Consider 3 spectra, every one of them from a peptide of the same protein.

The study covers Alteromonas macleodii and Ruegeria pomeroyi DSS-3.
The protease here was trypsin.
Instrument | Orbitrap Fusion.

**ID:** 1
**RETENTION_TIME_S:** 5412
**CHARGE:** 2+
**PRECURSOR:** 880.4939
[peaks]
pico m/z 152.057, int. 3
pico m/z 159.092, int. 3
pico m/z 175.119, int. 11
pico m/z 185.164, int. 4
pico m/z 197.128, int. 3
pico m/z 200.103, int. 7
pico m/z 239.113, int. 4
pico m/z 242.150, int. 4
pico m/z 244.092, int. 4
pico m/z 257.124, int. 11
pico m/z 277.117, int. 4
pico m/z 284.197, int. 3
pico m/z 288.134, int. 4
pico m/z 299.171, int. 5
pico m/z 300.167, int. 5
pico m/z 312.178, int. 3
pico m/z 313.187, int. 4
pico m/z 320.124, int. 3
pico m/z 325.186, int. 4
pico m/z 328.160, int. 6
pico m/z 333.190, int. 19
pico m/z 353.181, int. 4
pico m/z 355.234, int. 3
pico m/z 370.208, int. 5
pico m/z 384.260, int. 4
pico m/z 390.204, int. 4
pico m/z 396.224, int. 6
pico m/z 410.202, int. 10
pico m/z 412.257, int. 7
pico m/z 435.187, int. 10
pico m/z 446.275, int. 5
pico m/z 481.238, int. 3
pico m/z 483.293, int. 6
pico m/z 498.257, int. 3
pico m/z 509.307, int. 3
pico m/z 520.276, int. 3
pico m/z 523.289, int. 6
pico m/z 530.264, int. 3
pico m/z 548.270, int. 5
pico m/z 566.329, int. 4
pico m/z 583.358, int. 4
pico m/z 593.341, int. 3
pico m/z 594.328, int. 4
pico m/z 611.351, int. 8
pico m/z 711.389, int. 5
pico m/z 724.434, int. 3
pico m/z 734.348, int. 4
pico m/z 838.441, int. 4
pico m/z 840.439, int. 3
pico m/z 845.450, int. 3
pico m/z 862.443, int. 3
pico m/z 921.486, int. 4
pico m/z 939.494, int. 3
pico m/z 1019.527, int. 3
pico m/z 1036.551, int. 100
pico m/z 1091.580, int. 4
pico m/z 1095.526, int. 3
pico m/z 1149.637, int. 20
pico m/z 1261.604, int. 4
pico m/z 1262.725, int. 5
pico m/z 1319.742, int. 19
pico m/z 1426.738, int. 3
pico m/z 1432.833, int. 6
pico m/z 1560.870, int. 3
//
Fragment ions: 1036.551 = y10, 1149.637 = y11, 1319.742 = y13, 257.124 = b3, 175.119 = y1, 611.351 = b7, 200.103 = b2, 1432.833 = y14, 328.160 = b4, 711.389 = y7, 1262.725 = y12, 370.208 = internal QGAL, 299.171 = internal GALG, 300.167 = a4, 242.150 = internal GAL, 583.358 = a7, 921.486 = y9-H2O, 313.187 = internal AGAI, 594.328 = b7-NH3, 239.113 = b3-H2O, 284.197 = internal LGL, 593.341 = b7-H2O, 1019.527 = y10-NH3, 939.494 = y9, 840.439 = y8, 1560.870 = y16, 197.128 = internal PV, 481.238 = b6-NH3, 355.234 = internal ALGL, 724.434 = b8, 312.178 = y2
Proposed sequence: AQGALGLIPVESAGAIHR
Confidence in the match: very high, 99%

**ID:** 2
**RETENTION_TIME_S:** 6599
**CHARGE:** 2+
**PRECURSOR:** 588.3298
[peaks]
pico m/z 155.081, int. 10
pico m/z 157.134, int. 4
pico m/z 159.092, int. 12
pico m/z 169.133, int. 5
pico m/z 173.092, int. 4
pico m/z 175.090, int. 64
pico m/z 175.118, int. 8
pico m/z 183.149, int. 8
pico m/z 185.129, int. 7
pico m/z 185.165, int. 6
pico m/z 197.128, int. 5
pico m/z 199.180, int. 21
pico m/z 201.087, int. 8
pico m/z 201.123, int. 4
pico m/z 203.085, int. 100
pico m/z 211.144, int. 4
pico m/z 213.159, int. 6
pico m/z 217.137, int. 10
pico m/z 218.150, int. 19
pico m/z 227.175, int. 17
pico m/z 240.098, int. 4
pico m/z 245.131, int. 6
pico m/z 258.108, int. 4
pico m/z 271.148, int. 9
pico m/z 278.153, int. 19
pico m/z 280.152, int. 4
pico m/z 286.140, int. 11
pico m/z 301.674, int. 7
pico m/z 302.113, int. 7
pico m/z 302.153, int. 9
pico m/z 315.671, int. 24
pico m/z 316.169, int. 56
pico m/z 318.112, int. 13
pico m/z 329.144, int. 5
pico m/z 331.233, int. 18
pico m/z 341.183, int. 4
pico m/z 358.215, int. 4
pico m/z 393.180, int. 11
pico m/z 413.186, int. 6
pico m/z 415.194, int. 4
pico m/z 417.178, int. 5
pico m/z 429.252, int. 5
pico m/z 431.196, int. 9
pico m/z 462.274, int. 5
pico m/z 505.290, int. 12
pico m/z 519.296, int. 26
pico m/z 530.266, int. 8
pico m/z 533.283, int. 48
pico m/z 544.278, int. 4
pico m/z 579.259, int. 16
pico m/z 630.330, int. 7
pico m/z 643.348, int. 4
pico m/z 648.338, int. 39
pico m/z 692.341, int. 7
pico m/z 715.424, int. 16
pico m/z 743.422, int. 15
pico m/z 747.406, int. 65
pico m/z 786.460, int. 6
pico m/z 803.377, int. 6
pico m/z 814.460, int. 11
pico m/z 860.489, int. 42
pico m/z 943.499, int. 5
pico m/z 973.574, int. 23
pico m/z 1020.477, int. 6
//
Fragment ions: 203.085 = b2, 747.406 = y7, 175.090 = a2, 316.169 = b3, 860.489 = y8, 648.338 = y6, 519.296 = y5, 315.671 = y6-H2O++, 973.574 = y9, 199.180 = internal LL-CO, 218.150 = y2, 331.233 = y3, 227.175 = internal LL, 318.112 = internal EGM, 286.140 = internal VEG, 217.137 = internal ML-CO, 431.196 = internal EGML, 302.153 = internal GML, 630.330 = y6-H2O, 185.129 = internal LA, 185.165 = internal LV-CO, 245.131 = internal ML, 213.159 = internal LV, 429.252 = b4, 462.274 = y4, 417.178 = internal VEGM, 157.134 = internal LA-CO, 358.215 = internal MLL, 201.123 = y2-NH3
Proposed sequence: AMLLVEGMLAK
Confidence in the match: very high, 99%

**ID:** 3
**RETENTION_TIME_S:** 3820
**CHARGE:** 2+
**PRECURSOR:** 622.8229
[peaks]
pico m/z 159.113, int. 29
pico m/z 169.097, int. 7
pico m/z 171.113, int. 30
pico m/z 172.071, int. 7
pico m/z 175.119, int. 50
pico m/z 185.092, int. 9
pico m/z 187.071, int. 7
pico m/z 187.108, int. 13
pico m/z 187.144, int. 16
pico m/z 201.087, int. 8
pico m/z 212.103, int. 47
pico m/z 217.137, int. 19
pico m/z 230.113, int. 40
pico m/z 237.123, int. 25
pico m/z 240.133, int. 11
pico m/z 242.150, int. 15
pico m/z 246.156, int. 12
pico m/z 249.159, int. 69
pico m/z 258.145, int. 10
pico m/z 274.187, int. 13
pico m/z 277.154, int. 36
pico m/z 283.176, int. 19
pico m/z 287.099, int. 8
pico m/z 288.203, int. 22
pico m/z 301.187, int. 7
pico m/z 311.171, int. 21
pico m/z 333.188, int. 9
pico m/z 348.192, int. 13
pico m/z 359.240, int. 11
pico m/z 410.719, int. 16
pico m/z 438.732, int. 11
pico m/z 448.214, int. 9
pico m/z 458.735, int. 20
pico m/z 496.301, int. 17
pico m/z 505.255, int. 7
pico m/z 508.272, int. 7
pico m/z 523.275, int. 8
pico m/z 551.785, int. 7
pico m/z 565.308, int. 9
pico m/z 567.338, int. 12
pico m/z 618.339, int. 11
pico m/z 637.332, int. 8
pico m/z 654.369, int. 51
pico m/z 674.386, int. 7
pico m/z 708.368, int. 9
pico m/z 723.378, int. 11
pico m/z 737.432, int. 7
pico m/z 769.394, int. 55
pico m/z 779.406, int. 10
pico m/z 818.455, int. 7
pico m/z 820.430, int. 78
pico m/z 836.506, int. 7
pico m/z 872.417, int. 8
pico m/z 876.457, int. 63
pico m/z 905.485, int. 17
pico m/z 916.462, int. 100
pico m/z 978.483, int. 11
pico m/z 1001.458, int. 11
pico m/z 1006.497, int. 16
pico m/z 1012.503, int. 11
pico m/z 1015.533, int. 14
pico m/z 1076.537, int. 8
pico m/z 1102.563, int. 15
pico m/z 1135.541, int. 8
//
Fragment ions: 916.462 = y8, 769.394 = y7, 654.369 = y6, 175.119 = y1, 212.103 = b3-H2O, 230.113 = b3, 311.171 = b4-H2O, 458.735 = y8++, 496.301 = y4, 1102.563 = y10, 1015.533 = y9, 246.156 = y2, 567.338 = y5, 240.133 = internal ASV-H2O, 359.240 = y3, 258.145 = internal ASV, 508.272 = y9++, 551.785 = y10++
Proposed sequence: AASVFDSAHLAR
Confidence in the match: very high, 99%

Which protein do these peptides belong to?
3-carboxy-cis,cis-muconate cycloisomerase (pcaB, Q5LKE9, Ruegeria pomeroyi).

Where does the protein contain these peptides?
AASVFDSAHLAR (2-13), AMLLVEGMLAK (32-42), AQGALGLIPVESAGAIHR (43-60).

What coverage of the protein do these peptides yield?
Of the 445 residues in the protein, the peptides cover 41, or 9%.